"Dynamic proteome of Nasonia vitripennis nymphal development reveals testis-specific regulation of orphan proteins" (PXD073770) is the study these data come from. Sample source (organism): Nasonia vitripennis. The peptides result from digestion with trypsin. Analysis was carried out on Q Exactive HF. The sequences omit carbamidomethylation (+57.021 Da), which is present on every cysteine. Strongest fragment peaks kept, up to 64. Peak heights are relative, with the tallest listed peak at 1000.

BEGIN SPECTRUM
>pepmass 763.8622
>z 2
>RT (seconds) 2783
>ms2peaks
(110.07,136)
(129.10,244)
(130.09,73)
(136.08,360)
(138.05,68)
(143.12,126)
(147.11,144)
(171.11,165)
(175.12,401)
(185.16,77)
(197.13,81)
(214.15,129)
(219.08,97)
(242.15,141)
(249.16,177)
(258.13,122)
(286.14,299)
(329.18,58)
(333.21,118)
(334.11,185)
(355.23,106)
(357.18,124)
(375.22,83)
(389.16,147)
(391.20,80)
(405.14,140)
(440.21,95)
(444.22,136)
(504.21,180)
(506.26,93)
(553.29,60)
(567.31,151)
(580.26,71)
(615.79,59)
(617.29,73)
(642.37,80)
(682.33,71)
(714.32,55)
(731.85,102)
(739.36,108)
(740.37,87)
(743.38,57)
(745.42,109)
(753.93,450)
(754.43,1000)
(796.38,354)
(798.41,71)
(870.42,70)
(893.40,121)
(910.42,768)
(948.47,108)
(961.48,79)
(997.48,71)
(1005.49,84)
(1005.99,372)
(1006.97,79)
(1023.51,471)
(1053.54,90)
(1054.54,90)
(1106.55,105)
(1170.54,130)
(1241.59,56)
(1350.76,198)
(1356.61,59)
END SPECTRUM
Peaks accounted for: y1-H2O = 129.10, y1-NH3 = 130.09, a2 = 143.12, y1 = 147.11, b2 = 171.11, b3 = 286.14, a4 = 329.18, y3 = 333.21, int(DAM[+15.9949]) = 334.11, b4 = 357.18, int(ADAM[+15.9949]) = 405.14, b5-CH4SO = 440.21, b5 = 504.21, b6-CH4SO = 553.29, y5 = 567.31, b6 = 617.29, y6 = 682.33, y14++ = 714.32, y7 = 739.36, y8 = 796.38, y9-NH3 = 893.40, y9 = 910.42, y10 = 1023.51, y11-CH4SO = 1106.55, y11 = 1170.54, y12 = 1241.59, y13 = 1356.61
Ranked matches:
1) VADAM[+15.9949]INGGDSFSVK	near certain, 99%
Modifications: oxidation on M5 | Molecular formula: C64H103N17O24S | Precursor mass error: +1.0 ppm | Matched intensity: 44% | From protein: Apolipophorins (100120378, A0A7M7G5E8) | Precursor neutral mass: 1525.710 Da